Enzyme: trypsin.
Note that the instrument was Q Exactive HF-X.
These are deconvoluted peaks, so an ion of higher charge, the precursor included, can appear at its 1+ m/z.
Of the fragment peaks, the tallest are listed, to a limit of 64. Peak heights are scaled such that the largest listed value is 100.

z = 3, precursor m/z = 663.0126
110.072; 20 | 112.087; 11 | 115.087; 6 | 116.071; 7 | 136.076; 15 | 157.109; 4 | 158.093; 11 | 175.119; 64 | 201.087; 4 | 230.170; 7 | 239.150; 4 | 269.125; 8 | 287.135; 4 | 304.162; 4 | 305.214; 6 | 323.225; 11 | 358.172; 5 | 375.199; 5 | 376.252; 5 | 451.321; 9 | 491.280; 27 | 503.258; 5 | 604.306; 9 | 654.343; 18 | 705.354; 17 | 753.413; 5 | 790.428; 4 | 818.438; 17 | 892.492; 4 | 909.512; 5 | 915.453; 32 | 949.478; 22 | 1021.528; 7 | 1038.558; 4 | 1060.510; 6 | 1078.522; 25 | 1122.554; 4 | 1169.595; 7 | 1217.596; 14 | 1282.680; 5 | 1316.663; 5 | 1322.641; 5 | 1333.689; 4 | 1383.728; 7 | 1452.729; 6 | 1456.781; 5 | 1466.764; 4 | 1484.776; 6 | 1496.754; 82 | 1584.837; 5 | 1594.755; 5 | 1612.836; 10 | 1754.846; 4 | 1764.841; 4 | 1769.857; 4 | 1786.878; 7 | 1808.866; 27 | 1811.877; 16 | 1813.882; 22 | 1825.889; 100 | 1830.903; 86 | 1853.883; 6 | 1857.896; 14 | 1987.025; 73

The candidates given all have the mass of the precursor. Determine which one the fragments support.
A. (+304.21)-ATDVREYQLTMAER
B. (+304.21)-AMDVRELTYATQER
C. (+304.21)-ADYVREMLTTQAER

C, i.e. (+304.21)-ADYVREMLTTQAER.

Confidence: firm, 99%
Fragment matches: y1 at 175.12 | y2 at 304.16 | y3 at 375.20 | y4 at 503.26 | y5 at 604.31 | y6 at 705.35 | y7 at 818.44 | y8 at 949.48 | y9 at 1078.52 | y11 at 1333.69 | y12 at 1496.75 | b1 at 376.25 | b2 at 491.28 | b3 at 654.34 | b4 at 753.41 | b5 at 909.51 | b6 at 1038.56 | b7 at 1169.60 | b8 at 1282.68 | b9 at 1383.73 | b10 at 1484.78 | b11 at 1612.84 | y1-H2O at 157.11 | y1-NH3 at 158.09 | y2-NH3 at 287.14 | y3-NH3 at 358.17 | y9-H2O at 1060.51 | y10-NH3 at 1217.60 | y11-NH3 at 1316.66 | y13-NH3 at 1594.76 | b5-NH3 at 892.49 | b6-NH3 at 1021.53 | b10-H2O at 1466.76 | a10 at 1456.78 | a11 at 1584.84 | precursor at 1987.03 | internal-AE at 201.09 | immonium R-NH3 at 112.09 | immonium Y at 136.08 | cleaved tag at 305.21